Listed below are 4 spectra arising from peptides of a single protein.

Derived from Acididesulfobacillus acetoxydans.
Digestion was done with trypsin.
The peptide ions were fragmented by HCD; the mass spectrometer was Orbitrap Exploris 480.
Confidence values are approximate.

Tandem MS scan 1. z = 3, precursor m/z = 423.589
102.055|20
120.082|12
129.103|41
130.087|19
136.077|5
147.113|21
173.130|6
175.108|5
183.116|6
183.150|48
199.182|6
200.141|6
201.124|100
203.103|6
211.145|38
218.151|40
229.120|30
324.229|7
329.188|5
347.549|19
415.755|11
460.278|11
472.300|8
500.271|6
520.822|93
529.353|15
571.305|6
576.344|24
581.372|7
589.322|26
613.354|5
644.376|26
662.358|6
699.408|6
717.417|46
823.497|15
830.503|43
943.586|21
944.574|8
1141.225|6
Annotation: y1 +K at 147.113; y2 +A at 218.151; y4 +LE at 460.278; y5 +E at 589.322; y6 +K at 717.417; y7 +I at 830.503; y7 2+ at 415.755; y8 +L at 943.586; y8 2+ at 472.300; y9 2+ +P at 520.822; y9 3+ at 347.549; b2 +VE at 229.120; y1-H2O at 129.103; y1-NH3 at 130.087; y2-H2O at 200.141; y6-H2O at 699.408; y10-H2O 2+ at 576.344; a2 at 201.124; PL-CO internal at 183.150; PL internal at 211.145; PLI internal at 324.229; KELE internal at 500.271; PLIKE internal at 581.372; E immonium at 102.055
Proposed peptide: VEPLIKELEAK
Posterior probability: 0.99
Close rivals: n/a

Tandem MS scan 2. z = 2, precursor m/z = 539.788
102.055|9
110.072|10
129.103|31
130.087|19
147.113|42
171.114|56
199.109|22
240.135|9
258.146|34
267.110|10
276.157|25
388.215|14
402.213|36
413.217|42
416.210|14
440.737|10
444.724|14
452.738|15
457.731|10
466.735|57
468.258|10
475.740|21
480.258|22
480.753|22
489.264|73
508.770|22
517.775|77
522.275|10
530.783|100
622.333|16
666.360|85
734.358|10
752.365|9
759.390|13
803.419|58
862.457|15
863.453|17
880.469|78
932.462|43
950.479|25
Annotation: y1 +K at 147.113; y2 +E at 276.157; y3 +H at 413.217; y7 at 880.469; y7 2+ at 440.737; y8 2+ +P at 489.264; b2 +TP at 199.109; b6 at 666.360; b7 +H at 803.419; b7 2+ at 402.213; b8 +E at 932.462; b8 2+ at 466.735; y1-H2O at 129.103; y1-NH3 at 130.087; y2-H2O at 258.146; y7-H2O at 862.457; y8-H2O 2+ at 480.258; y8-NH3 2+ at 480.753; b8-H2O 2+ at 457.731; a2 at 171.114; p-H2O 2+ at 530.783; HE internal at 267.110; PRVD internal at 468.258; PRVDHE internal at 734.358; E immonium at 102.055; H immonium at 110.072; y7-H2O M+1 at 863.453
Proposed peptide: TPPRVDHEK
Posterior probability: 0.99
Close rivals: n/a

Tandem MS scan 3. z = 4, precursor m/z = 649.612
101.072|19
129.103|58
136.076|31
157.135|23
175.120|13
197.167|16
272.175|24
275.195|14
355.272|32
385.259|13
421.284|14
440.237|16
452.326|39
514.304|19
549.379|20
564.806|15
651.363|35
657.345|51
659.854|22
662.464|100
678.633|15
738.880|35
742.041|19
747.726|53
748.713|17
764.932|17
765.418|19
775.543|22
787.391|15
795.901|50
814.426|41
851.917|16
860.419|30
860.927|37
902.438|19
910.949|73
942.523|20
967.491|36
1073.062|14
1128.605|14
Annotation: y1 +R at 175.120; y2 +P at 272.175; y3 +I at 385.259; y4 +E at 514.304; y5 +H at 651.363; y6 +Y at 814.426; y7 +K at 942.523; y8 +W at 1128.605; y8 2+ at 564.806; y10 2+ +GQ at 657.345; y11 2+ +Y at 738.880; y12 2+ +N at 795.901; y13 2+ +E at 860.419; y14 2+ +T at 910.949; y15 2+ +I at 967.491; y18 3+ +PPI at 747.726; b3 +KLL at 355.272; b4 +P at 452.326; b5 +P at 549.379; b5 2+ at 275.195; b6 +I at 662.464; b7 +I at 775.543; y12-NH3 2+ at 787.391; y13-NH3 2+ at 851.917; y14-NH3 2+ at 902.438; LLPP internal at 421.284; Q immonium at 101.072; Y immonium at 136.076; y13 2+ M+1 at 860.927
Proposed peptide: KLLPPIITENYGQWKYHEIPR
Posterior probability: 0.99
Close rivals: n/a

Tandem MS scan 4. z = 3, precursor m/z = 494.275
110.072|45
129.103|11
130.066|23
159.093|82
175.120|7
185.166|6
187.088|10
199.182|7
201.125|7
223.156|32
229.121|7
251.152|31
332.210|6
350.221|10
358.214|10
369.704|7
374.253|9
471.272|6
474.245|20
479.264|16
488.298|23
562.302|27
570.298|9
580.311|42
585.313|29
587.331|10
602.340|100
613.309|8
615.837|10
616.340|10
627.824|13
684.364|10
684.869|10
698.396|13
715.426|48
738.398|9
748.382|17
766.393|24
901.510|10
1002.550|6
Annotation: y3 +ARK at 374.253; y4 +N at 488.298; y5 +N at 602.340; y6 +L at 715.426; y6 2+ at 358.214; y7 +W at 901.510; y8 +T at 1002.550; y10 2+ +VE at 615.837; b2 +HI at 251.152; b3 +V at 350.221; b4 +E at 479.264; b5 +T at 580.311; b6 +W at 766.393; y1-H2O at 129.103; y4-NH3 at 471.272; y5-NH3 at 585.313; y6-NH3 at 698.396; b3-H2O at 332.210; b5-H2O at 562.302; b6-H2O at 748.382; a2 at 223.156; a6 at 738.398; VE-CO internal at 201.125; VE internal at 229.121; H immonium at 110.072; W immonium at 159.093; y10 2+ M+1 at 616.340
Proposed peptide: HIVETWLNNARK
Posterior probability: 0.99
Close rivals: n/a

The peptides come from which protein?
Sulfite reductase (NADPH) (DEACI_0669, A0A8S0X3E4).

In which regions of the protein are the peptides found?
KLLPPIITENYGQWKYHEIPR (13-33), VEPLIKELEAK (96-106), TPPRVDHEK (187-195), HIVETWLNNARK (294-305).

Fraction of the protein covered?
15% of the sequence (53 out of 352 residues).